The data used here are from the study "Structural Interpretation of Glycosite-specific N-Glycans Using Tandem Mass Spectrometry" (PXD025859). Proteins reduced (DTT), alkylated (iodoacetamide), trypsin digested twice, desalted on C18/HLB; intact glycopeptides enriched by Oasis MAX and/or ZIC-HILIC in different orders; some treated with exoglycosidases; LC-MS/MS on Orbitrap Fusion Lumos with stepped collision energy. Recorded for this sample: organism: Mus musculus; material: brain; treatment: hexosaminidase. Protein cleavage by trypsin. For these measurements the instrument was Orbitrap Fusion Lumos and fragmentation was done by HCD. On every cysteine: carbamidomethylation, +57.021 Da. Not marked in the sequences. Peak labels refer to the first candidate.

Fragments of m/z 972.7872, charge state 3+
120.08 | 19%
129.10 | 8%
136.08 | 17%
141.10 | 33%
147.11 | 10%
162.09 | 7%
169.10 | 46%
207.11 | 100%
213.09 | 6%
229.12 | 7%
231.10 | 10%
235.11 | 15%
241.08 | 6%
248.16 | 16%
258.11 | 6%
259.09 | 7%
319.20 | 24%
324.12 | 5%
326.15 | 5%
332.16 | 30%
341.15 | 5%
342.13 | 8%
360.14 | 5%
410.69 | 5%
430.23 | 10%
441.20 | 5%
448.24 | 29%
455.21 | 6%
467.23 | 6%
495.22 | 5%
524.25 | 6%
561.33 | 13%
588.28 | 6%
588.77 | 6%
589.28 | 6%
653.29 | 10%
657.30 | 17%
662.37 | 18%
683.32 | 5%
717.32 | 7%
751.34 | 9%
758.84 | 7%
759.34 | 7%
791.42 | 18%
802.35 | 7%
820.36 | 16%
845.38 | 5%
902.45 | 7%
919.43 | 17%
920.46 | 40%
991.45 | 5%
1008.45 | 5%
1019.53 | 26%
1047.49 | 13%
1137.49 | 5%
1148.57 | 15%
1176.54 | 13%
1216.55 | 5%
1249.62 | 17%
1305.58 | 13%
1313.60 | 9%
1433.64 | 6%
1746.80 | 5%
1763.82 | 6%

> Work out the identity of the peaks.
147.11 is y1 +K | 248.16 is y2 +T | 319.20 is y3 +A | 448.24 is y4 +E | 561.33 is y5 +I | 662.37 is y6 +T | 791.42 is y7 +E | 920.46 is y8 +E | 1019.53 is y9 +V | 1148.57 is y10 +E | 1249.62 is y11 +T | 1763.82 is y15 | 235.11 is b2 +SF | 332.16 is b3 +P | 129.10 is y1-H2O | 430.23 is y4-H2O | 902.45 is y8-H2O | 1746.80 is y15-NH3 | 207.11 is a2 | 141.10 is internal PA-CO | 169.10 is internal PA | 213.09 is internal TE-H2O | 229.12 is internal EV | 231.10 is internal TE | 241.08 is internal EE-H2O | 258.11 is internal QE | 259.09 is internal EE | 326.15 is internal TSH | 342.13 is internal EET-H2O | 360.14 is internal EET | 495.22 is internal PAYY | 120.08 is imm(F) | 136.08 is imm(Y)

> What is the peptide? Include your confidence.
SFPAYYTSHVQEEQTEVEETIEATK (confidence 0.99)